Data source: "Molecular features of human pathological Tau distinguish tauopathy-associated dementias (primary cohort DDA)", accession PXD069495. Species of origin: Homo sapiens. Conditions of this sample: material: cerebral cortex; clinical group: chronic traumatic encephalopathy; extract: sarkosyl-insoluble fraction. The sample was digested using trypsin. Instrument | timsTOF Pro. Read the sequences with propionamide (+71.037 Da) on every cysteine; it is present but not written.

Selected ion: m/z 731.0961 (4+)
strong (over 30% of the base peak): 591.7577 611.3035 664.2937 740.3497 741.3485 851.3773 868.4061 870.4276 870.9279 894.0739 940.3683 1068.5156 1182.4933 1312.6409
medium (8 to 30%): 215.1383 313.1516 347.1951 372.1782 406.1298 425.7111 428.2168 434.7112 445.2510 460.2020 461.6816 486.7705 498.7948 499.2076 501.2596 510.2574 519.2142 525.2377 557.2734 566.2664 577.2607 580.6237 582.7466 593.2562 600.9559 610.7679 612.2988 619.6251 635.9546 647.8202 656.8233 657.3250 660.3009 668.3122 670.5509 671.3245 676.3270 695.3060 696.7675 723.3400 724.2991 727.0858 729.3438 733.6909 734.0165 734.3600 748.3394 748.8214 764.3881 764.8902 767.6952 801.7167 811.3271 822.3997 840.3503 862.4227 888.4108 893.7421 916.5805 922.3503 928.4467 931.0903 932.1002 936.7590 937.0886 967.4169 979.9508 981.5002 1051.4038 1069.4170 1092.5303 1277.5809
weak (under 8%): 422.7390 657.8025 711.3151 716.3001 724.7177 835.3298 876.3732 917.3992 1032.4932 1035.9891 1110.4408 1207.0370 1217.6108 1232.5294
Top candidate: LEEM(+15.99)GFKDTDPDSKPFSLQETYEAK
Confidence: confident
Mods: oxidation on M4
Elemental formula: C128H193N29O47S
Theoretical neutral mass: 2920.3324 Da
Precursor error: +7.8 ppm
Cleavages seen: 16 of 24
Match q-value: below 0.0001
Stretches of unproven order: G5-F6, D8-D10, P11-D12, S13-K14, P15-F16, E23-K25
Peak identities: 215.1383 -> a2, 347.1951 -> y3, 372.1782 -> b3, 406.1298 -> int(EEM(+15.99)), 428.2168 -> int(PDSK), 434.7112 -> y7++, 460.2020 -> int(KDTD), 510.2574 -> y4, 519.2142 -> b4, 525.2377 -> b9-H2O++, 580.6237 -> y15+++, 582.7466 -> b10-H2O++, 591.7577 -> b10++, 611.3035 -> y5, 647.8202 -> y11-H2O++, 656.8233 -> y11++, 657.3250 -> y11++ isotope, 733.6909 -> y19+++, 740.3497 -> y6, 764.3881 -> y13++, 764.8902 -> y13++ isotope, 801.7167 -> y21+++, 851.3773 -> y7-NH3, 868.4061 -> y7, 870.4276 -> y15++, 870.9279 -> y15++ isotope, 893.7421 -> y23+++, 894.0739 -> y23+++ isotope, 936.7590 -> y24+++, 937.0886 -> y24+++ isotope, 981.5002 -> y8, 1035.9891 -> y18++, 1068.5156 -> y9, 1182.4933 -> b10, 1312.6409 -> y11